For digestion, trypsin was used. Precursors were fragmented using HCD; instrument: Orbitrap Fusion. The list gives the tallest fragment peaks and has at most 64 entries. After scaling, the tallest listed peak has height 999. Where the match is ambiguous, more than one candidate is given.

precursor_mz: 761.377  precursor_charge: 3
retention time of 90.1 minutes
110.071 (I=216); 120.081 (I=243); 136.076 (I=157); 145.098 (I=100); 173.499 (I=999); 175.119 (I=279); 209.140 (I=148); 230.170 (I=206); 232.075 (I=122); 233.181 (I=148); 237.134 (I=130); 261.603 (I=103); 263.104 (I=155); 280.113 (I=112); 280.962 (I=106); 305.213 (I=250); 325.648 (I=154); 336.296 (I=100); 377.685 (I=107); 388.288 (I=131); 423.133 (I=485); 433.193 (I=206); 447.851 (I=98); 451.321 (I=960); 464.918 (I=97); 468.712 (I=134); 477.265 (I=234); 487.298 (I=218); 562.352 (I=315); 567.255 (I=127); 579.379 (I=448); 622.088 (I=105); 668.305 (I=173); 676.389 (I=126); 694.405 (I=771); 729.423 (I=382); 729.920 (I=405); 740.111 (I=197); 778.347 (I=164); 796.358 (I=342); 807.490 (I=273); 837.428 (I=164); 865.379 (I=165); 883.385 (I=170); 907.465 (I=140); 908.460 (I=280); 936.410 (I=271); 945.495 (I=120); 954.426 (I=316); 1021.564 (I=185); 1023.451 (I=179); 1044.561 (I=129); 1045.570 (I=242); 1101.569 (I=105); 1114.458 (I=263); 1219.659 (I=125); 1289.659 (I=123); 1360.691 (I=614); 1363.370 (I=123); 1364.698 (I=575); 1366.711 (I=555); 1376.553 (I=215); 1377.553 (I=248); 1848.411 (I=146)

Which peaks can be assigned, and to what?
451.321 y1 +K(tmtpro) | 579.379 y2 +Q | 694.405 y3 +D | 807.490 y4 +I | 237.134 b2 +HV | 567.255 b5 +DTN | 668.305 b6 +T | 796.358 b7 +Q | 883.385 b8 +S | 954.426 b9 +A | 1114.458 b10 +C(cam) | 1376.553 b12 +FD | 562.352 y2-17 | 676.389 y3-18 | 325.648 b6-18(2+) | 778.347 b7-18 | 865.379 b8-18 | 433.193 b8-18(2+) | 936.410 b9-18 | 468.712 b9-18(2+) | 209.140 a2 | 232.075 int(AC(cam)) | 263.104 int(FD) | 423.133 int(C(cam)FD) | 110.071 imm. H | 120.081 imm. F | 305.213 tag ion | 1377.553 b12 iso1

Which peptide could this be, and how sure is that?
HVDTNTQSAC(cam)FDVIDQK(tmtpro) (99%)